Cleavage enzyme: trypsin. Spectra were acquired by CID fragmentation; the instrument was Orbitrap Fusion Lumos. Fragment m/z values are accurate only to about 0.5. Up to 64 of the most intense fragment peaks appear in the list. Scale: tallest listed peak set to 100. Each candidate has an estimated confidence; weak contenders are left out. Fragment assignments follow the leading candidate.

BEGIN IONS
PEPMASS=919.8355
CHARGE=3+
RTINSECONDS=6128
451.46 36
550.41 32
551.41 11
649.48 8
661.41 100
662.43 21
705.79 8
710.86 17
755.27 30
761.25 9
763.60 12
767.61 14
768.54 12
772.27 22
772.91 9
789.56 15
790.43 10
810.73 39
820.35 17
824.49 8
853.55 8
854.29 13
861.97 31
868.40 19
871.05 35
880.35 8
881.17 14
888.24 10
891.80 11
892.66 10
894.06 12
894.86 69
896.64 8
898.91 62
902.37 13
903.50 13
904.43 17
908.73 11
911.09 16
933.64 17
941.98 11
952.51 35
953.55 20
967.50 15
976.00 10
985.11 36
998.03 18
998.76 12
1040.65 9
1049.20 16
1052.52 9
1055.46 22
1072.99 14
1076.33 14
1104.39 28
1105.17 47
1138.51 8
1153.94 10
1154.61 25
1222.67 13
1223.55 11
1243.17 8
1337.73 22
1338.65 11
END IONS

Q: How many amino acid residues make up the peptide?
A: Number of residues: 20.

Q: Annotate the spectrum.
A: 451.46 (y(1) +K(tmtpro)), 661.41 (y(3) +PL), 789.56 (y(4) +Q), 952.51 (y(5) +Y), 1138.51 (y(7) +SV), 710.86 (y(10)^2 +PNA), 853.55 (y(13)^2 +GLD), 868.40 (b(5)), 1052.52 (b(7) +PS), 1222.67 (b(9) +GL), 1337.73 (b(10) +D), 810.73 (b(13)^2 +PNA), 985.11 (b(16)^2 +SVY), 1049.20 (b(17)^2 +Q), 976.00 (b(16)-H2O^2), 1153.94 (b(19)^2 or y(19)^2), 662.43 (y(3) iso1), 953.55 (y(5) iso1), 1223.55 (b(9) iso1), 1338.65 (b(10) iso1)

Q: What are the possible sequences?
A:
1. (tmtpro)-FVETSPSGLDPNASVYQPLK(tmtpro), 99%

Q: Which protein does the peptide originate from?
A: Macoilin (MACO1, Q8N5G2), residues 644 to 663.